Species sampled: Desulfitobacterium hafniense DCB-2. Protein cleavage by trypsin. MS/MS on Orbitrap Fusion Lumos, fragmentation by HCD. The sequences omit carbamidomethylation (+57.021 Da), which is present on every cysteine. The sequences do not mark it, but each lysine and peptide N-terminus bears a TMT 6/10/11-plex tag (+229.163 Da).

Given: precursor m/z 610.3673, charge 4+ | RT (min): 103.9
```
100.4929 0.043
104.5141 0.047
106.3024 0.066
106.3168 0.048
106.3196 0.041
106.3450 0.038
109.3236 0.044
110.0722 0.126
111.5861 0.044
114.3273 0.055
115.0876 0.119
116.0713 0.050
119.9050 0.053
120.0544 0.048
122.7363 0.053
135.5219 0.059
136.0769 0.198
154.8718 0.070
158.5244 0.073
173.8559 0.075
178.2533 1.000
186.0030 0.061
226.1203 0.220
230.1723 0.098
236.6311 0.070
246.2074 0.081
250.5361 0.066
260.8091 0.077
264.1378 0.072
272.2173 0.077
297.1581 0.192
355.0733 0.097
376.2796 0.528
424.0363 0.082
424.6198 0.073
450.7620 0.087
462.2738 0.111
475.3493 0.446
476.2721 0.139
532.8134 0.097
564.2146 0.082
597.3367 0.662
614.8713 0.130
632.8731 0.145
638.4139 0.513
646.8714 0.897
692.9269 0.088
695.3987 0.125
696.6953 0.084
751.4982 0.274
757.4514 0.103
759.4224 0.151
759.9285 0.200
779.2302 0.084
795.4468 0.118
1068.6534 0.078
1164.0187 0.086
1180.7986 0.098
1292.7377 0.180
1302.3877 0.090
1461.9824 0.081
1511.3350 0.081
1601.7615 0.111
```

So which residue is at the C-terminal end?
K = lysine.

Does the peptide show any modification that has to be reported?
Yes (oxidation on M3).

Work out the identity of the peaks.
376.2796	y1
475.3493	y2
638.4139	y3
751.4982	y4
757.4514	b5
476.2721	b7++
532.8134	b8++
597.3367	b9++
1292.7377	b10
646.8714	b10++
695.3987	b11++
759.4224	b12++
226.1203	int PQ
297.1581	int PQA
110.0722	Imm-H
136.0769	Imm-Y
230.1723	cleaved tag
759.9285	b12++ isotope

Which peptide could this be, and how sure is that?
APM(ox)VIGHLEVPQAVIYVK
Assignment confidence: confident, 99%

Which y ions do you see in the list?
y1, y2, y3 and y4.

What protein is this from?
CheC, inhibitor of MCP methylation (Dhaf_4130, B8FTP7), residues 49 to 66.

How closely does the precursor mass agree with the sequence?
With a calculated m/z of 610.3616, the error comes to +9.3 ppm.